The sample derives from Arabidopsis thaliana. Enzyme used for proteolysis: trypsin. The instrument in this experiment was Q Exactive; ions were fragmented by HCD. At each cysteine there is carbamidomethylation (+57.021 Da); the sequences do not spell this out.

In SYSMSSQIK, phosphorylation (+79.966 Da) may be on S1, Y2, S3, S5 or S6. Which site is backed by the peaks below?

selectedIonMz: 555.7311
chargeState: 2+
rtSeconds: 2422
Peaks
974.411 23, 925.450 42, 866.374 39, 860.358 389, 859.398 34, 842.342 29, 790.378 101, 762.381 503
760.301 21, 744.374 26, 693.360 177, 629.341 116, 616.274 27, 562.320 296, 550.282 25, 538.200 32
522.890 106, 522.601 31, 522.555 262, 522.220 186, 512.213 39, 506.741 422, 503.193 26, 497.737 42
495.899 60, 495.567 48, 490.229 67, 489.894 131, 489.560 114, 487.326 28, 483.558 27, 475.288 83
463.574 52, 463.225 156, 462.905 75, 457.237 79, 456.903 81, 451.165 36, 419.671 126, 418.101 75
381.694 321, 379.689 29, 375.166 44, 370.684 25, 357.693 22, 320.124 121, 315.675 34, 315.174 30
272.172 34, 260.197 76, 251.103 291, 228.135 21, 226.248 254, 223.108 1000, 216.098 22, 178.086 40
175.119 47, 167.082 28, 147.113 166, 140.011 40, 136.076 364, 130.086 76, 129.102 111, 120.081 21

Checked against b2 at 251.103 and y7 at 860.358: S3 fits, no fit for Y2. S3 accounts for b2 at 251.103, y8 2+ at 512.213 and y7 at 860.358, which S1 cannot do. b3 at 418.101, y5 at 562.320 and y6 at 693.360 will fit S3 but will not fit S5. site: S3 | peptide: SYS(+79.97)MSSQIK.

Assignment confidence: 0.99
Fragment matches: 129.102 = y1-H2O | 130.086 = y1-NH3 | 136.076 = Imm-Y | 147.113 = y1 | 216.098 = internal SQ | 223.108 = a2 | 251.103 = b2 | 260.197 = y2 | 320.124 = b3-H3PO4 | 381.694 = y7-H3PO4 2+ | 418.101 = b3 | 451.165 = b4-H3PO4 | 463.225 = y8-H3PO4 2+ | 475.288 = y4 | 506.741 = parent-H3PO4 2+ | 512.213 = y8 2+ | 538.200 = b5-H3PO4 | 562.320 = y5 | 693.360 = y6 | 762.381 = y7-H3PO4 | 842.342 = y7-H2O | 860.358 = y7 | 866.374 = b8-H3PO4 | 925.450 = y8-H3PO4